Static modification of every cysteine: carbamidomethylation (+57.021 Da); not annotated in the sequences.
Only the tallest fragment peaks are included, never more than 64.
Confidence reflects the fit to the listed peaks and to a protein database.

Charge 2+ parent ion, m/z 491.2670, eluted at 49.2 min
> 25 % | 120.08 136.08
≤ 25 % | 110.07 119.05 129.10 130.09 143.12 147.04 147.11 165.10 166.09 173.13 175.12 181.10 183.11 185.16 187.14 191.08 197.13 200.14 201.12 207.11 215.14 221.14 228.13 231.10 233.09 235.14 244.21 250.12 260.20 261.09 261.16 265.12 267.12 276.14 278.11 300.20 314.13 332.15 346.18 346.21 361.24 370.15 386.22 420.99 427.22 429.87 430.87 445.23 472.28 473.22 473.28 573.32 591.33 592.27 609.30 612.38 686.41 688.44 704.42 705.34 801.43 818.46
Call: YNITETLK
Assignment confidence: very strong, 99%
Calculated mass: 980.5179 Da; Backbone bonds with an ion: 6 of 7; From protein: Gelsolin repeat protein, putative (EHI_009570, C4LZ32); Residues: 652-659; Measured neutral mass: 980.519 Da; Order not fixed by the main ion series: T4-E5
Interpreted peaks: 129.10 [y1-H2O] | 130.09 [y1-NH3] | 136.08 [imm Y] | 147.11 [y1] | 187.14 [int IT-CO] | 197.13 [int IT-H2O] | 200.14 [int NI-CO] | 215.14 [int IT] | 228.13 [int NI] | 231.10 [int TE] | 250.12 [a2] | 260.20 [y2] | 261.09 [b2-NH3] | 278.11 [b2] | 314.13 [int TET-H2O] | 332.15 [int TET] | 361.24 [y3] | 445.23 [int ITET] | 472.28 [y4-H2O] | 573.32 [y5-H2O] | 591.33 [y5] | 686.41 [y6-H2O] | 704.42 [y6] | 801.43 [y7-NH3] | 818.46 [y7]

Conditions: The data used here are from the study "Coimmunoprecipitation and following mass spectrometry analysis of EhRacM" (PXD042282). The biological material was derived from Entamoeba histolytica HM-1:IMSS. Experimental condition: strain: HM-1:IMSS; material: trophozoites; genotype: empty vector (pEhEx-HA mock); treatment: DSP crosslinking; medium: BIS medium; extract: anti-HA co-immunoprecipitation eluate. The protease here was trypsin. What were the spectra measured on? Orbitrap Fusion Lumos.